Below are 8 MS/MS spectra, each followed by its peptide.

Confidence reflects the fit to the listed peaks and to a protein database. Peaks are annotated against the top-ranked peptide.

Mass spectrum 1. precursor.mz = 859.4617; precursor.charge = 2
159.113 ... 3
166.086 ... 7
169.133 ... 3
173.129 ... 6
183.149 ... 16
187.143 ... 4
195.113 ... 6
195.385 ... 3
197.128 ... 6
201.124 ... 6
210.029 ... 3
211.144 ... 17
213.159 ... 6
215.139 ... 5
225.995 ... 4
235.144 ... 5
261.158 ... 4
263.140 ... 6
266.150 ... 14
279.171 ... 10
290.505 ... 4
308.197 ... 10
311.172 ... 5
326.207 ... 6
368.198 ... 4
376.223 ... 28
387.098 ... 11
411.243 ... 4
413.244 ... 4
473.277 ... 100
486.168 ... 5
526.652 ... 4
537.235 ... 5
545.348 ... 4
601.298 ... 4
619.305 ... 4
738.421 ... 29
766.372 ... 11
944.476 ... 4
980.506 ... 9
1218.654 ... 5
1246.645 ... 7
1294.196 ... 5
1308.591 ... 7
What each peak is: {"y4": 473.28, "y7": 738.42, "y3": 376.22, "internal-PL": 211.14, "internal-PL-28": 183.15, "internal-PPA": 266.15, "internal-PPL": 308.20, "y2": 279.17, "b10": 980.51, "y1": 166.09, "b3-17": 326.21, "b2-18": 197.13, "internal-PP": 195.11, "b2": 215.14, "a2": 187.14, "y2-18": 261.16}
Putative peptide: TIKTSGSSAFPPAPPLF (0.90)

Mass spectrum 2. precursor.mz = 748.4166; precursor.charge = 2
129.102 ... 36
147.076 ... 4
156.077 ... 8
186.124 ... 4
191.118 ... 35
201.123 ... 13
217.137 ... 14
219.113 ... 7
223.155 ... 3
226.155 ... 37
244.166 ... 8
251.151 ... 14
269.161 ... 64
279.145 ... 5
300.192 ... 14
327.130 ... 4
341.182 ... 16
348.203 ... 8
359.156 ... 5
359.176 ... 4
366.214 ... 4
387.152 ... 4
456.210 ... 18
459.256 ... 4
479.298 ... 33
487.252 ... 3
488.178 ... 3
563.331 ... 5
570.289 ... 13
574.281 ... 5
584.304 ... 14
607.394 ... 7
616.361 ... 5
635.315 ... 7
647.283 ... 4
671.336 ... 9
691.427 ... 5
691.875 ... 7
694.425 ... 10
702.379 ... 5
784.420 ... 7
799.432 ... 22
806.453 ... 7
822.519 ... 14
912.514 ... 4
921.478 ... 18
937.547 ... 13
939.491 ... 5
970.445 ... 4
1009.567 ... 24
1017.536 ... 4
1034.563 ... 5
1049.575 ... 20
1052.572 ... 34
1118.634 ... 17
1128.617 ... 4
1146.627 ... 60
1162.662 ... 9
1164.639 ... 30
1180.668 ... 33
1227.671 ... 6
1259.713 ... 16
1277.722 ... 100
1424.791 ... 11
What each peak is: {"y11": 1277.72, "y2": 269.16, "internal-PK": 226.16, "a2": 191.12, "y9": 1052.57, "y4": 479.30, "y10": 1180.67, "internal-PKDD": 456.21, "y11-18": 1259.71, "internal-PKD": 341.18, "internal-PKDDK": 584.30, "y7": 822.52, "y2-18": 251.15, "y8": 937.55, "y12": 1424.79, "y6": 694.43, "internal-PKDDKS": 671.34, "y10-18": 1162.66, "internal-PIH": 348.20, "b2": 219.11, "y5": 607.39, "b11": 1227.67, "y9-18": 1034.56, "internal-KDD": 359.16, "b9": 1017.54, "internal-DKSK": 459.26, "internal-KDDK": 487.25}
Putative peptide: AFPKDDKSKPIHL (0.99)

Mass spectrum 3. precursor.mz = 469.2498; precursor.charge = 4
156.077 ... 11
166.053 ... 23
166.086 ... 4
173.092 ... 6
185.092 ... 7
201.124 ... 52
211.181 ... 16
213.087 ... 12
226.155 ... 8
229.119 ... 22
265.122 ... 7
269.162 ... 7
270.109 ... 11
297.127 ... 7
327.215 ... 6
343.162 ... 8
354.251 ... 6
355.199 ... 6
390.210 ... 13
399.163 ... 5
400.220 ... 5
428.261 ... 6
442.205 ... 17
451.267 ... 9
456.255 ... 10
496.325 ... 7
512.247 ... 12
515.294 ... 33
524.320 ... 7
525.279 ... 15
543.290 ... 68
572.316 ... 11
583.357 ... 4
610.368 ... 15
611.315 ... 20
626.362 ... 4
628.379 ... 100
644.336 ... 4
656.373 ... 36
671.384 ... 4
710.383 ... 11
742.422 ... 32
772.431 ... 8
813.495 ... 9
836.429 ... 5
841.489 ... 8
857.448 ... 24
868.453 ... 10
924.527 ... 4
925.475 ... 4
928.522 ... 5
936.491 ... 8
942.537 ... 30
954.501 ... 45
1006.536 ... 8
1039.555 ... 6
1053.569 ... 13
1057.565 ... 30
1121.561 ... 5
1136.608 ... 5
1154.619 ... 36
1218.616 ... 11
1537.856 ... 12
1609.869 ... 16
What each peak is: {"a6": 628.38, "b5": 543.29, "y2-64": 201.12, "y11-64": 1154.62, "b6": 656.37, "a5": 515.29, "y10-64": 1057.57, "y9-64": 942.54, "y1": 166.05, "b15": 1609.87, "b5-18": 525.28, "y11": 1218.62, "internal-PDG": 270.11, "b8": 868.45, "b4": 456.26, "y7-64": 772.43, "y9": 1006.54, "y2": 265.12, "b3": 327.22, "a4": 428.26, "y10": 1121.56, "y7": 836.43, "b9": 925.48, "y6-64": 644.34}
Putative peptide: GIRESLPDGIKRATDVM(+15.99) (0.99)

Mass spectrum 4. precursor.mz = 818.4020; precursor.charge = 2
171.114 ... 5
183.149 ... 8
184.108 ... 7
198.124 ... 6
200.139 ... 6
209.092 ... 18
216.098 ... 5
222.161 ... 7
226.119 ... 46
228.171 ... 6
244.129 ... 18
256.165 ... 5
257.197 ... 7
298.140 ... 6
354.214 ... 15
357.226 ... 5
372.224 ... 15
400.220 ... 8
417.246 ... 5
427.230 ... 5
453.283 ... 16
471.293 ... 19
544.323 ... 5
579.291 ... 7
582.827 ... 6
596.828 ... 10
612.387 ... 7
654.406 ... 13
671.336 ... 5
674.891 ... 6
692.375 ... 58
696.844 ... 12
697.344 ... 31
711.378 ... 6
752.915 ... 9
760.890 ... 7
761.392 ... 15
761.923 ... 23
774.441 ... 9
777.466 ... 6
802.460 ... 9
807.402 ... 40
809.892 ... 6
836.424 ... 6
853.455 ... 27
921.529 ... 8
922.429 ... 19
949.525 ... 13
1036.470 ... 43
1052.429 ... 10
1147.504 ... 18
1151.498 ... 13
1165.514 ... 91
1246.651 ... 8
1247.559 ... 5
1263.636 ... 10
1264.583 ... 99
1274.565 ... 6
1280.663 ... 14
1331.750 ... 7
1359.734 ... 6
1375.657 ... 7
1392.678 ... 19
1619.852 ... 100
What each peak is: {"y10": 1264.58, "y9": 1165.51, "y5": 692.38, "b2-18": 226.12, "y8": 1036.47, "y6": 807.40, "b4": 471.29, "y7": 922.43, "y11": 1392.68, "y9-18": 1147.50, "b2": 244.13, "b4-18": 453.28, "b3": 372.22, "b3-18": 354.21, "y11^2": 696.84, "y3-17": 400.22, "y12^2": 760.89, "b11": 1375.66, "internal-KK": 257.20, "internal-KV": 228.17, "p-17^2": 809.89, "y3": 417.25, "y10-17": 1247.56}
Putative peptide: DKKVENDDFQREL (0.99)

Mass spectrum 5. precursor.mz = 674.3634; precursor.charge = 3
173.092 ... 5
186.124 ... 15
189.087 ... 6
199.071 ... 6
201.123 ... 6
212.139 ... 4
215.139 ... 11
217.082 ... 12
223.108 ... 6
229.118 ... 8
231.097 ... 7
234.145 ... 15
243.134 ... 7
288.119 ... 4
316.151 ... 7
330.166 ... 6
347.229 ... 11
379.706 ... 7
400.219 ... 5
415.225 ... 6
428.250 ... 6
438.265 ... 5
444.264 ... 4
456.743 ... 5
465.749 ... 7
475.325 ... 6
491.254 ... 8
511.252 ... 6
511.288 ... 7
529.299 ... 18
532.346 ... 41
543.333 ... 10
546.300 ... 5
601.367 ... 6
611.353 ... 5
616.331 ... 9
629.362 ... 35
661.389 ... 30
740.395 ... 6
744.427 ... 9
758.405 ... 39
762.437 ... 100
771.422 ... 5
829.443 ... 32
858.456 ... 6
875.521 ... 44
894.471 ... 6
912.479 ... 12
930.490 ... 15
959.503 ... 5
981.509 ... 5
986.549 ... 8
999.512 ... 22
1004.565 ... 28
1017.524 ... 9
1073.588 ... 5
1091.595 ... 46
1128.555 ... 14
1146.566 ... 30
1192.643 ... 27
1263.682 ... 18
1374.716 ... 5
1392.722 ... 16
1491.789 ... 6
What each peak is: {"y7": 762.44, "y10": 1091.60, "y8": 875.52, "y5": 532.35, "b8": 758.41, "b7": 629.36, "b9": 829.44, "y6": 661.39, "b12": 1146.57, "y9": 1004.57, "y11": 1192.64, "b11-18": 999.51, "y12": 1263.68, "y13": 1392.72, "b10": 930.49, "internal-GK": 186.12, "y2": 234.15, "b12-18": 1128.56, "internal-SE": 217.08, "b10-18": 912.48, "internal-IT": 215.14, "y3": 347.23, "y7-18": 744.43, "b11": 1017.52, "internal-VE": 229.12, "y9-18": 986.55, "internal-TE": 231.10, "b8^2": 379.71, "b10^2": 465.75, "internal-EI": 243.13, "b8-18": 740.40, "y14": 1491.79, "a7": 601.37, "y4": 475.33, "b9^2": 415.23, "internal-LS": 201.12, "b18^2": 894.47, "internal-SE-18": 199.07, "internal-EGKL": 428.25, "internal-TS": 189.09, "internal-SEI": 330.17, "y13-18": 1374.72, "b10-18^2": 456.74, "y8^2": 438.27, "b7-18": 611.35, "internal-TA": 173.09, "y10-18": 1073.59, "y10^2": 546.30, "internal-TEG": 288.12, "b2-18": 212.14}
Putative peptide: KTTAGAVEATSEITEGKLSK (0.99)

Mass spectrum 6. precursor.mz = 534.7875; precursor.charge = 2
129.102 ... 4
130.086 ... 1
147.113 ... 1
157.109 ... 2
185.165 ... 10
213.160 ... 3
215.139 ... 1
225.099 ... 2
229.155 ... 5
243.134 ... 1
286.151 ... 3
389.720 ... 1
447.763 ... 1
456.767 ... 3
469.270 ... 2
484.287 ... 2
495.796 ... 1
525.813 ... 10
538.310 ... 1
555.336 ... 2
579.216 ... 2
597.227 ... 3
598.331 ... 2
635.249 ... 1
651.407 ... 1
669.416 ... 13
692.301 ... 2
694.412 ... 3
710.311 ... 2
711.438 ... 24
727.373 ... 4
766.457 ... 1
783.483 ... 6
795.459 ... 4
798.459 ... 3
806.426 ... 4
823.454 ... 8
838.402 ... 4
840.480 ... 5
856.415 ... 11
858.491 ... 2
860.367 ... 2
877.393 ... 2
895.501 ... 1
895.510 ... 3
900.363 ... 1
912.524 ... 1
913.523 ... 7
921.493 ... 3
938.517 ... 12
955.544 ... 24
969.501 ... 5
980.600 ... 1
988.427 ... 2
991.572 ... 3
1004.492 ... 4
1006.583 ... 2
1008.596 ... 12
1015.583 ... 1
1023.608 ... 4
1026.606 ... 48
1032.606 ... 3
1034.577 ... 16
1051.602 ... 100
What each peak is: {"y7": 856.42, "a2": 185.17, "y8": 969.50, "y7-18": 838.40, "y1-18": 129.10, "y6": 727.37, "b2": 213.16, "y4": 484.29, "y5": 598.33, "y1": 147.11, "y1-17": 130.09}
Putative peptide: VLEENHSIK (0.90)

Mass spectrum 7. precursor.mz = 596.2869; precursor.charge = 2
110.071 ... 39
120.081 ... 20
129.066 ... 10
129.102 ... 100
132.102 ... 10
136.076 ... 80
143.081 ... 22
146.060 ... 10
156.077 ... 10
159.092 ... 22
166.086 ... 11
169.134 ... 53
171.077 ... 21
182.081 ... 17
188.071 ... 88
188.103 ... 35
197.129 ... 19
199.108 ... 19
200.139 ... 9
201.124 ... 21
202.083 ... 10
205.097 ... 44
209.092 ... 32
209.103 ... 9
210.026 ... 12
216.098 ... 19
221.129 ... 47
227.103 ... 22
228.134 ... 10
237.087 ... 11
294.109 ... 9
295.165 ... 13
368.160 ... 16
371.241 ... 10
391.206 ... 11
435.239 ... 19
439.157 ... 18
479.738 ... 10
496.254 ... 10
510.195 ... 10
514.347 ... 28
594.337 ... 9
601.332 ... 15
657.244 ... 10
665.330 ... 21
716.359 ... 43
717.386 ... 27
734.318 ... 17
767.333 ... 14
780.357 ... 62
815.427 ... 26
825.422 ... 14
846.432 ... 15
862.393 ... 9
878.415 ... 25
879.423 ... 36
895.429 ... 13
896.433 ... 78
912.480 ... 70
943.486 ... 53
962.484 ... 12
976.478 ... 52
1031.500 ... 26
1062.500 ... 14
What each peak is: {"y8-64": 912.48, "y6": 780.36, "y8": 976.48, "y6-64": 716.36, "y7": 879.42, "a2": 188.10, "y7-64": 815.43, "y5": 665.33, "y3": 435.24, "b2": 216.10, "y5-64": 601.33, "y8-18^2": 479.74, "y3-64": 371.24, "y7-17": 862.39}
Putative peptide: NTPVDTEIRM(+15.99) (0.99)

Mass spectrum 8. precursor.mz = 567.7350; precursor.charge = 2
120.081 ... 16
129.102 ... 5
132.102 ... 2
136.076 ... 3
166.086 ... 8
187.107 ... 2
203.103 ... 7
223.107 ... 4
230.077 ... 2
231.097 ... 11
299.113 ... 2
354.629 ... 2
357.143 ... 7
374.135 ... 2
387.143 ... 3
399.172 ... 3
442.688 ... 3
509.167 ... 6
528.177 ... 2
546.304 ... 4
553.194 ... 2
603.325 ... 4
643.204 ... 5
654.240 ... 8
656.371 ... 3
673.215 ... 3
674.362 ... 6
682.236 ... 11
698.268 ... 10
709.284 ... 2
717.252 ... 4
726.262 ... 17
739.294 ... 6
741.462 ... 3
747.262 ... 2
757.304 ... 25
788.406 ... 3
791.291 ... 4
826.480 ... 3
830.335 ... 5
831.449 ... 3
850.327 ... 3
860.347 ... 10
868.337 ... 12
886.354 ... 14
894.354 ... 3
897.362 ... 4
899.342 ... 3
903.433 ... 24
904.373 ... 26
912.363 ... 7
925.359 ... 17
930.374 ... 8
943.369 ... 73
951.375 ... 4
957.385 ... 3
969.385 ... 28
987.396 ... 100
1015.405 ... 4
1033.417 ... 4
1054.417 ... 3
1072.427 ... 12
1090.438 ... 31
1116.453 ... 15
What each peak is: {"b9": 969.39, "y8": 904.37, "b6": 726.26, "Imm-F": 120.08, "y8-18": 886.35, "b2": 231.10, "a6": 698.27, "y1": 166.09, "a2": 203.10, "b8": 912.36, "y9": 1033.42, "y7": 791.29, "y2": 223.11, "b9-18": 951.38, "y9-18": 1015.41, "y6-17": 673.22, "b8-18": 894.35}
Putative peptide: TEITNEVSGF + a calcium ion in place of two protons (+37.947 Da) (site open) (0.90)

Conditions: Taxonomy: Caenorhabditis elegans. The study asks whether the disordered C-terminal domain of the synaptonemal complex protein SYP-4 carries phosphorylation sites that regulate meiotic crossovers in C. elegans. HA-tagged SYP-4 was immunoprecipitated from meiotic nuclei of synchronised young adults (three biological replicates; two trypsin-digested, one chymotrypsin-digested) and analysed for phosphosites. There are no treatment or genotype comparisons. The peptides result from digestion with chymotrypsin.